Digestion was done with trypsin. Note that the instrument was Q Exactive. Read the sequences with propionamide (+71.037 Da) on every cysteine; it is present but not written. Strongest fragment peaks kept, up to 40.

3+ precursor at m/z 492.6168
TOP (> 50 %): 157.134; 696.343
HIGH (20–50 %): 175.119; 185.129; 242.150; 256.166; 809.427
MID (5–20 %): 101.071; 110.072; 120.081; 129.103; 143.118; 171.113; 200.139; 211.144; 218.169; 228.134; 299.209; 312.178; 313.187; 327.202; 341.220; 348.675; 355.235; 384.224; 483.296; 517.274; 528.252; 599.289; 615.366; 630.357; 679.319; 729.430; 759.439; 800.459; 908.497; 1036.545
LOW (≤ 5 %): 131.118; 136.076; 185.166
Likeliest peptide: AIAALQVLPASEHR
How sure: almost certain, 99%
Modifications: none
Elemental formula: C65H110N20O19
Mass error: +2.0 ppm
Share of listed intensity explained: 80%
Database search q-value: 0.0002
Measured neutral mass: 1474.829 Da
Stretches of unproven order: A1-I2, S11-E12
Peak identities: imm Q = 101.071; imm H = 110.072; a2 = 157.134; y1 = 175.119; b2 = 185.129; int(QV-28) = 200.139; int(LP) = 211.144; int(QV) = 228.134; int(LQ) = 242.150; b3 = 256.166; a4 = 299.209; y2 = 312.178; int(ALQ) = 313.187; b4 = 327.202; int(LQV) = 341.220; y6(2+) = 348.675; int(AALQ) = 384.224; y4 = 528.252; y5 = 599.289; y6-17 = 679.319; y6 = 696.343; y7 = 809.427; y8 = 908.497; y9 = 1036.545